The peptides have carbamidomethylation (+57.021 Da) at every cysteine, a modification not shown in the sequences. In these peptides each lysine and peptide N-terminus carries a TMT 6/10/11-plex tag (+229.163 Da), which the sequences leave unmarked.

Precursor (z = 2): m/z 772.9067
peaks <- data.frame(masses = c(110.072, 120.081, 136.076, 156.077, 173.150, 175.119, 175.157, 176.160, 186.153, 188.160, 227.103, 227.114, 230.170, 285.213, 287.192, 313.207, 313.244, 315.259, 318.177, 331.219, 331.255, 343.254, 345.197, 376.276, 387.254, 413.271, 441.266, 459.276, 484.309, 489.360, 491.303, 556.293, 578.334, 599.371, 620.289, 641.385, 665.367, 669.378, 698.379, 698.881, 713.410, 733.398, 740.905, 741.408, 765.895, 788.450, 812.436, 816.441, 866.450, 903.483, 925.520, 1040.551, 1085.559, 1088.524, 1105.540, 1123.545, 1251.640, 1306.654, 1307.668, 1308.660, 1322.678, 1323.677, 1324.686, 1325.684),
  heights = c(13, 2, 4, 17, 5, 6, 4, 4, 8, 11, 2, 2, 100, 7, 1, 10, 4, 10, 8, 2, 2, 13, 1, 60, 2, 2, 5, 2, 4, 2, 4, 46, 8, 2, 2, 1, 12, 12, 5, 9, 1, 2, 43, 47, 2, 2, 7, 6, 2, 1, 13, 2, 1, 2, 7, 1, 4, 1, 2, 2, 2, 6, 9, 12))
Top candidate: M[Oxidation]QDLFSSN[Deamidated]K (secure)
Modifications: oxidation on M1 and deamidation on N8 | Calculated monoisotopic mass: 1543.7958 Da | Precursor error: +2.0 ppm | Intensity explained: 64% | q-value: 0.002 | Neutral mass: 1543.799 Da
Interpreted peaks: 120.081 immonium F, 230.170 intact tag, 376.276 y1, 441.266 b2-CH4SO, 491.303 y2, 556.293 b3-CH4SO, 578.334 y3, 620.289 b3, 665.367 y4, 669.378 b4-CH4SO, 740.905 precursor-CH4SO++, 741.408 precursor-CH4SO++ isotope, 812.436 y5, 816.441 b5-CH4SO, 903.483 b6-CH4SO, 925.520 y6, 1040.551 y7, 1105.540 b8-CH4SO

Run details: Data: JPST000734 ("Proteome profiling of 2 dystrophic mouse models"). The sample was taken from Mus musculus. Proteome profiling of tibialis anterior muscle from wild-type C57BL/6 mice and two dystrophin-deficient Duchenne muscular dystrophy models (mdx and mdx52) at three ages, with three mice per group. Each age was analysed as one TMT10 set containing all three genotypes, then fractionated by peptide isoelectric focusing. Recorded for this sample: strain: C57BL/6 background; material: tibialis anterior muscle; health: mixed: healthy and Duchenne muscular dystrophy models; multiplexed genotypes: wild type, mdx, mdx52 (3 mice each); fraction: IEF fraction 28. The proteins were cleaved with trypsin. Recorded with HCD fragmentation (instrument: Q Exactive).